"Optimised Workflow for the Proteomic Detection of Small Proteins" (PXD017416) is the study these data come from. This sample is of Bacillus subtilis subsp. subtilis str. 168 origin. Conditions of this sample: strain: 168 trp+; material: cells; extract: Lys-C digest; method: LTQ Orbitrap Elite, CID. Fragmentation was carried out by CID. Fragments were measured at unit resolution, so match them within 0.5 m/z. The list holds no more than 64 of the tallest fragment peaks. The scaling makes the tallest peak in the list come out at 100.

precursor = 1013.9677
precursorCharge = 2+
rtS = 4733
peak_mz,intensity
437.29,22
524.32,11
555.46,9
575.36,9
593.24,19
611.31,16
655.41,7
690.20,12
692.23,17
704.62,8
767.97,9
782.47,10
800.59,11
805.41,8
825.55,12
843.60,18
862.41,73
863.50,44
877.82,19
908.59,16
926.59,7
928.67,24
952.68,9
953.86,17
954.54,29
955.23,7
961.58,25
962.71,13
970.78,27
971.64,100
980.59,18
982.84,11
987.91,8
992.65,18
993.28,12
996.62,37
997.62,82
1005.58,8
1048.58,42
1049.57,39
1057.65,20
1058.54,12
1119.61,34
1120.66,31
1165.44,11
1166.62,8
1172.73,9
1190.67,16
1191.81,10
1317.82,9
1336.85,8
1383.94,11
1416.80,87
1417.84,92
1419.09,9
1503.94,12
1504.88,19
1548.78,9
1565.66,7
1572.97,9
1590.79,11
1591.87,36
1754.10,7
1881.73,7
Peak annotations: {"y14 isotope": 1417.84, "y14": 1416.80, "y8": 862.41, "y8 isotope": 863.50, "y10": 1048.58, "y11": 1119.61, "y9": 961.58, "b3": 437.29, "b5-H2O": 593.24, "y17^2+": 877.82, "y6": 692.23, "b5": 611.31, "b8": 908.59, "y12": 1190.67, "y9 isotope": 962.71, "y15": 1503.94, "b6-H2O": 690.20, "y16": 1590.79, "b4": 524.32, "b11": 1165.44, "y12 isotope": 1191.81, "y7": 805.41, "b11 isotope": 1166.62, "b15": 1565.66, "y17": 1754.10}
Best hit: C[Carbamidomethyl]IYSSPEAASVGLTEDEAK
Reliability: very strong
Also possible: none found
Mods: carbamidomethylation on C1
Mass error: +0.4 ppm
Explained intensity: 46%
Protein's organism: Bacillus subtilis
Measured neutral mass: 2025.921 Da